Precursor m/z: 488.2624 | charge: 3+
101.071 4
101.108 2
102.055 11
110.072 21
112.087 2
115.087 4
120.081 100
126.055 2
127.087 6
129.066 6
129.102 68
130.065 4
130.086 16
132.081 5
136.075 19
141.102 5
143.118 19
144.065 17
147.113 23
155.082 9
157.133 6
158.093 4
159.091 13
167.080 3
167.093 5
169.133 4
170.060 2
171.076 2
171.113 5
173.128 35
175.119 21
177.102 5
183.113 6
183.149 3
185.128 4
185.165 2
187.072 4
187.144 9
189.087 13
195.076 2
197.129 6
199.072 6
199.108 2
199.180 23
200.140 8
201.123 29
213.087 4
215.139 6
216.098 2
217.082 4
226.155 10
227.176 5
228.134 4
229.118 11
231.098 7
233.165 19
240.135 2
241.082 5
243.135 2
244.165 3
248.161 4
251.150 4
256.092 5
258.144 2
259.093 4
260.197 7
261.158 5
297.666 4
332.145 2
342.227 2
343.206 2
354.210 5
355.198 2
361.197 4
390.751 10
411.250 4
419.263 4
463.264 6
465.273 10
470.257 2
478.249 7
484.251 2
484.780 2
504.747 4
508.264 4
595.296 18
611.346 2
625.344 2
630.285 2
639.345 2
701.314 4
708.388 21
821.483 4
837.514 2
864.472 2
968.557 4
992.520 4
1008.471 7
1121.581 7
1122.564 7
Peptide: LLDIAC[+57.0215]WIH[+57.0215]HK
Chance of being right: 20%
Alternatives: LLDIAC[+57.0215]WIHH[+57.0215]K (confidence 20%); something else (confidence 60%)
The fragments leave the site open.
Ion assignments, assuming the first: 147.11 (y1 +K) | 478.25 (y3 +H[+57.0215]H) | 1008.47 (y7) | 504.75 (y7 2+) | 1121.58 (y8 +I) | 227.18 (b2 +LL) | 129.10 (y1-H2O) | 130.09 (y1-NH3) | 199.18 (a2) | 101.11 (Imm-K) | 110.07 (Imm-H) | 159.09 (Imm-W)

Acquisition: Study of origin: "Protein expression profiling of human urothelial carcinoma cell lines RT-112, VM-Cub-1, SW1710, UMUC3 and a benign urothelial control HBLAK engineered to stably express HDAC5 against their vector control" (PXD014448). This one is from Homo sapiens. Experimental condition: strain: HBLAK; material: cultured cells; genotype: empty vector control; health: benign urothelial; medium: CnT-Prime epithelial culture medium. Digestion enzyme: trypsin. Spectra were recorded on Q Exactive using HCD fragmentation.